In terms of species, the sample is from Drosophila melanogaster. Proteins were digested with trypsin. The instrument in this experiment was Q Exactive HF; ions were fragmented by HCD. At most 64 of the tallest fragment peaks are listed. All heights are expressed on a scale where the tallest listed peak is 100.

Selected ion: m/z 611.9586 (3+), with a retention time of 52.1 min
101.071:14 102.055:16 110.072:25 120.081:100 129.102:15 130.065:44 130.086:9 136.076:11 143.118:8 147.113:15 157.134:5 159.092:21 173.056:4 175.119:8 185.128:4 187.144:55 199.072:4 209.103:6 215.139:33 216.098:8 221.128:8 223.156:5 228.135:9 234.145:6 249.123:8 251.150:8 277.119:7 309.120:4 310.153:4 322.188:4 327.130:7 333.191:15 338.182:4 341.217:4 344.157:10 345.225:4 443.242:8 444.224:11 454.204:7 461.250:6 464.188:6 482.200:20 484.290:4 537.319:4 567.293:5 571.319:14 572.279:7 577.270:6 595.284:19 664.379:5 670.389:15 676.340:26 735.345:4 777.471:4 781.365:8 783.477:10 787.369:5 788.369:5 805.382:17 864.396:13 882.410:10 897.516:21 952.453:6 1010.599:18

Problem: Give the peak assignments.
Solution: 147.113 y1, 333.191 y2, 461.250 y3, 676.340 y5, 805.382 y6, 952.453 y7, 173.056 b2, 482.200 b5, 595.284 b6, 781.365 b7, 882.410 b8, 129.102 y1-H2O, 130.086 y1-NH3, 443.242 y3-H2O, 444.224 y3-NH3, 572.279 y4-NH3, 787.369 y6-H2O, 327.130 b4-H2O, 464.188 b5-H2O, 577.270 b6-H2O, 864.396 b8-H2O, 454.204 a5, 209.103 AH internal, 216.098 SQ internal, 221.128 TF-CO internal, 223.156 HI-CO internal, 249.123 TF internal, 251.150 HI internal, 277.119 FE internal, 310.153 TAH internal, 322.188 AHI internal, 344.157 SQQ internal, 101.071 immonium Q, 102.055 immonium E, 110.072 immonium H, 120.081 immonium F, 159.092 immonium W, 788.369 y6-H2O isotope

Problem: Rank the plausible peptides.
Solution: DGTAHIWTFESQQWK [very strong, 99%]

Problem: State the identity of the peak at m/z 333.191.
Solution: At m/z 333.191: y2, corresponding to the last 2 residues (WK), charge 1+.